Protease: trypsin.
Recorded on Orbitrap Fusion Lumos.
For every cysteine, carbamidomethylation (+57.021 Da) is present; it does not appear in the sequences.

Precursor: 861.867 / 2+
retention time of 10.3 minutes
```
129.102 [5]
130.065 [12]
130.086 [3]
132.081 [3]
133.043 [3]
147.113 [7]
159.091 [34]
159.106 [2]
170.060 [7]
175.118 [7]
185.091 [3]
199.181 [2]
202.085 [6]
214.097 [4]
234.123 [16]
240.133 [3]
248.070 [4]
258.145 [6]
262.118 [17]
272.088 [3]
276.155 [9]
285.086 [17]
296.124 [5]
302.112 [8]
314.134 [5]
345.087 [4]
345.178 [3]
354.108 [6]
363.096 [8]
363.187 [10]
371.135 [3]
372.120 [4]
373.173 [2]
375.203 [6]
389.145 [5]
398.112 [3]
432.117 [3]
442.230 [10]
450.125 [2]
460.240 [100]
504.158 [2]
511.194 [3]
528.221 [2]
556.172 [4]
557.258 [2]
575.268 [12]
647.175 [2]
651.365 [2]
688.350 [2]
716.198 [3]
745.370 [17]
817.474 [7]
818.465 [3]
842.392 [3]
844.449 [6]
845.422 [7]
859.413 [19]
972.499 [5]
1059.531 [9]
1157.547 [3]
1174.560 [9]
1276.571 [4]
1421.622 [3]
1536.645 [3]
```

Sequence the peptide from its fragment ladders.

Converting the precursor at m/z 861.867 (2+) to neutral mass gives 1721.719 Da.

Reading the y ions from the C-terminus, with water plus a proton (19.018) as the start:
y1 147.113: +128.095 = K
y2 276.155: +129.042 = E
y3 363.187: +87.032 = S
y4 460.240: +97.053 = P
y5 575.268: +115.028 = D
y6 688.350: +113.082 = L/I
y7 745.370: +57.020 = G
y8 859.413: +114.043 = N
y9 972.499: +113.086 = L/I
y10 1059.531: +87.032 = S
y11 1174.560: +115.029 = D
y13 1421.622: +247.062 = tentatively C(+57.02) + S, order unknown
y14 1536.645: +115.023 = D
What remains between the final y ion and the whole peptide (MH+)? 186.08 = W

b series, reading in from the N-terminus, initial value a proton (1.007):
b2 302.112: +301.105 = tentatively D + W, order unknown
b3 389.145: +87.033 = S

Given the precursor mass, the b ion at 389.145 and the y ion at 1174.560 break bonds that are 160.03 apart: C(+57.02)

The peptide assignment is WDSCDSLNGLDPSEK, for which the calculated mass is 1721.720 Da. These steps cannot tell L from I.

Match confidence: 0.99
Fragment annotation: 129.102 -> y1-H2O | 130.086 -> y1-NH3 | 133.043 -> imm C(cam) | 147.113 -> y1 | 159.091 -> imm W | 185.091 -> internal PS | 248.070 -> internal SC | 258.145 -> y2-H2O | 276.155 -> y2 | 296.124 -> internal PSE-H2O | 302.112 -> b2 | 314.134 -> internal PSE | 345.087 -> internal DSC-H2O | 345.178 -> y3-H2O | 363.096 -> internal DSC | 363.187 -> y3 | 371.135 -> b3-H2O | 389.145 -> b3 | 442.230 -> y4-H2O | 450.125 -> internal SCDS | 460.240 -> y4 | 557.258 -> y5-H2O | 575.268 -> y5 | 688.350 -> y6 | 745.370 -> y7 | 842.392 -> y8-NH3 | 859.413 -> y8 | 972.499 -> y9 | 1059.531 -> y10 | 1174.560 -> y11 | 1421.622 -> y13 | 1536.645 -> y14